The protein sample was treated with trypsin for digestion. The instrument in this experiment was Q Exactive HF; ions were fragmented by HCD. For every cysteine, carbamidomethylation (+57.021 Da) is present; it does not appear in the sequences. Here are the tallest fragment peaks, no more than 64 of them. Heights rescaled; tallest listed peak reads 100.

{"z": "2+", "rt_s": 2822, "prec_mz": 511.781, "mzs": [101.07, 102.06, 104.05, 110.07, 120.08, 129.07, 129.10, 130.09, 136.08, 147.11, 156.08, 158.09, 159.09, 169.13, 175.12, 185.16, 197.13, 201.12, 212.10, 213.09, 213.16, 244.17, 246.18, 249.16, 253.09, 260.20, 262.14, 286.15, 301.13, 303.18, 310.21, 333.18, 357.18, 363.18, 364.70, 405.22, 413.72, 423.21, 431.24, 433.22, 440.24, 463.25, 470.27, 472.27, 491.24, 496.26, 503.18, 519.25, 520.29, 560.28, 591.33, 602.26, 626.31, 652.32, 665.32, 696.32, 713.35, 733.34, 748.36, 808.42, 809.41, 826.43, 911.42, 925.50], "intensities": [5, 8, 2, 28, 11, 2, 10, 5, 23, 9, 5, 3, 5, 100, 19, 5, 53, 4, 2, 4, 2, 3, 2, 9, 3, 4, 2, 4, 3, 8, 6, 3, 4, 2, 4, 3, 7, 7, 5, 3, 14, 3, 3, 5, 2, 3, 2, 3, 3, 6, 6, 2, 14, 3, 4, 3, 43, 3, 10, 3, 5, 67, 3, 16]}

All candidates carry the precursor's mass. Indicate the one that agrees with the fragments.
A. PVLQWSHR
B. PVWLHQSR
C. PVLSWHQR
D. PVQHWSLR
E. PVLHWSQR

Best fit: C

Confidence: 0.99
Annotated peaks:
175.12,y1
303.18,y2
440.24,y3
626.31,y4
713.35,y5
357.18,y5++
826.43,y6
413.72,y6++
925.50,y7
463.25,y7++
197.13,b2
310.21,b3
158.09,y1-NH3
286.15,y2-NH3
423.21,y3-NH3
696.32,y5-NH3
808.42,y6-H2O
809.41,y6-NH3
169.13,a2
185.16,internal VL-CO
201.12,internal LS
213.16,internal VL
101.07,Imm-Q
110.07,Imm-H
159.09,Imm-W